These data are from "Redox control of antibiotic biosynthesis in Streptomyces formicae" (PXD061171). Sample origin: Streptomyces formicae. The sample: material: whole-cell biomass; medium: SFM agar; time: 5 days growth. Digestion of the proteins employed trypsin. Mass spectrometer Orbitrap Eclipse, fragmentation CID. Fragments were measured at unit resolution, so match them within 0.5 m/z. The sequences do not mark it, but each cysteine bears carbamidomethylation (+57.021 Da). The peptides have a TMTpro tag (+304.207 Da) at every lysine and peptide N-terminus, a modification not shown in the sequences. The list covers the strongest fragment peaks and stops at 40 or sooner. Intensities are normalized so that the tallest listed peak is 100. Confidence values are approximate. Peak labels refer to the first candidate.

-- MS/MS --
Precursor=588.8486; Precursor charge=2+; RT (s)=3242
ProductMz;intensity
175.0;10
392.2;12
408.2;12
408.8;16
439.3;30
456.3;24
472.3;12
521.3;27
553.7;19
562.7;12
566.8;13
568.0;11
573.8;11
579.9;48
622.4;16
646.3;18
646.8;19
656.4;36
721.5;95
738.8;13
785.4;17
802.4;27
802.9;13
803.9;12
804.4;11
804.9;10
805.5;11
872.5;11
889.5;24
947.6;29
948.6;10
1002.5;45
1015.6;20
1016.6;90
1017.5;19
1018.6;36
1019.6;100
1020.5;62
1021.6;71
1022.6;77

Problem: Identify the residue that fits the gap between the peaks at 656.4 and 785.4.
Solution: Peak-to-peak difference 129.0; matches glutamate (E), residue mass 129.0.

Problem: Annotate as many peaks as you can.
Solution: 175.0 y1; 456.3 y4; 656.4 y6; 785.4 y7; 392.2 b1; 521.3 b2; 622.4 b3; 721.5 b4; 889.5 b6; 1002.5 b7; 439.3 y4-NH3; 579.9 precursor-H2O^2+

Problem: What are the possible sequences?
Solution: SETVPALR - 99%

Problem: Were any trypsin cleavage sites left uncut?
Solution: Zero missed sites.

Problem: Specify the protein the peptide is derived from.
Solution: Uncharacterized protein (KY5_4364, A0A291QCN0), residues 52 to 59; number of other genes with the same peptide: 1.